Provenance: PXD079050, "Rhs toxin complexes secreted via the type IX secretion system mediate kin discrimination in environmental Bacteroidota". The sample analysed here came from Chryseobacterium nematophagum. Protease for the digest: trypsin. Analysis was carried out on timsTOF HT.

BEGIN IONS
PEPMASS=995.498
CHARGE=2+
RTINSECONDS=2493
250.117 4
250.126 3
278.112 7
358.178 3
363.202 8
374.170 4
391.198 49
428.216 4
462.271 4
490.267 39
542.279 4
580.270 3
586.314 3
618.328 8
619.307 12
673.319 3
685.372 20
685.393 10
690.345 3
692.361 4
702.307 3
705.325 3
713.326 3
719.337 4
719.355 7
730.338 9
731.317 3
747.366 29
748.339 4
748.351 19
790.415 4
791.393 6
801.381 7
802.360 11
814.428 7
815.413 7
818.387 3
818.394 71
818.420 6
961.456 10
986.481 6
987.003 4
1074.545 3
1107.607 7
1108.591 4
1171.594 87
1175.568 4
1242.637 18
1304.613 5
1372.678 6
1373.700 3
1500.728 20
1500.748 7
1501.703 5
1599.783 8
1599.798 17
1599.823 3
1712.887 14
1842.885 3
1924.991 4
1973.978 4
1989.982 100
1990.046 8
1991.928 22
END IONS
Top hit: NYIVQ(+0.98)EAPIM(+15.99)EPELQAK
P(correct): 0.85
Runners-up: none
PTMs: deamidation on Q5 and oxidation on M10
Chemical formula: C88H140N20O30S
Calculated mass: 1988.9765 Da
Intensity explained: 63%
Cleavages seen: 10 of 16
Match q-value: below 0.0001
Observed mass: 1988.981 Da
Residues the ladder does not order: N1-Y2, P12-K17
Assignments: 250.12 a2, 278.11 b2, 358.18 internal PIM(+15.99), 363.20 a3, 374.17 b3-NH3, 391.20 b3, 462.27 a4, 490.27 b4, 586.31 y10++, 619.31 b5, 685.39 y6, 730.34 b6-H2O, 731.32 b6-NH3, 748.35 b6, 791.39 y14-H2O++, 801.38 b7-H2O, 802.36 b7-NH3, 814.43 y7, 961.46 y8, 986.48 prec-H2O++, 1074.55 y9, 1107.61 y10-CH4SO, 1171.59 y10, 1242.64 y11, 1500.73 y13, 1599.80 y14, 1712.89 y15, 1989.98 prec